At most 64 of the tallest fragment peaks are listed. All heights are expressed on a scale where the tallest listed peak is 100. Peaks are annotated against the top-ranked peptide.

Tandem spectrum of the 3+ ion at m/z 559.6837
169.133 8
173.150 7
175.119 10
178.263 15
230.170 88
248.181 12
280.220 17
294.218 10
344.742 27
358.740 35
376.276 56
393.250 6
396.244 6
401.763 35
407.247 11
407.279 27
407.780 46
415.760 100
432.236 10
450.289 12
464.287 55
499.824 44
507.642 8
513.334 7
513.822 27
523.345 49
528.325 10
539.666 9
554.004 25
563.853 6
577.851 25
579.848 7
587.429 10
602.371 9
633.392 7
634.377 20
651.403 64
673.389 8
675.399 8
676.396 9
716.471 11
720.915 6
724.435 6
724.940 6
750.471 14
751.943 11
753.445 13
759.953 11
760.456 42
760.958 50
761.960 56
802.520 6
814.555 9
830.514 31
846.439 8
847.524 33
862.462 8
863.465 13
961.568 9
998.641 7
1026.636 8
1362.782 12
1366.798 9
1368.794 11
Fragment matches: 376.276 y1, 523.345 y2, 651.403 y3, 750.471 y4, 847.524 y5, 961.568 y6, 587.429 b1, 294.218 b1²⁺, 716.471 b2, 358.740 b2²⁺, 830.514 b3, 415.760 b3²⁺, 464.287 b4²⁺, 1026.636 b5, 513.822 b5²⁺, 577.851 b6²⁺, 633.392 y3-H2O, 634.377 y3-NH3, 407.247 b3-NH3²⁺, 802.520 a3, 998.641 a5, 554.004 precursor-NH3³⁺, 230.170 tag ion
What it could be:
- (+229.16)-K(+229.16)ENPVQFK(+229.16) (prob. 0.99)
PTMs: a TMT 6/10/11-plex tag on the N-terminus, a TMT 6/10/11-plex tag on K1 and a TMT 6/10/11-plex tag on K8
Chemical formula: C69[13C]12H132N15[15N]3O19
Monoisotopic mass: 1676.0230 Da
Mass error: +3.7 ppm
Explained intensity: 52%
Cleavages seen: 7 of 7
Measured neutral mass: 1676.029 Da

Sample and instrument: The sample was taken from Cricetulus griseus. Sample details: tmt channels: CHO-K1-IgG cells, CHL-YN-IgG cells, lung tissue (triplicates); fraction: 12. Digestion of the proteins employed trypsin. MS instrument: Orbitrap Fusion Lumos | fragmentation: HCD.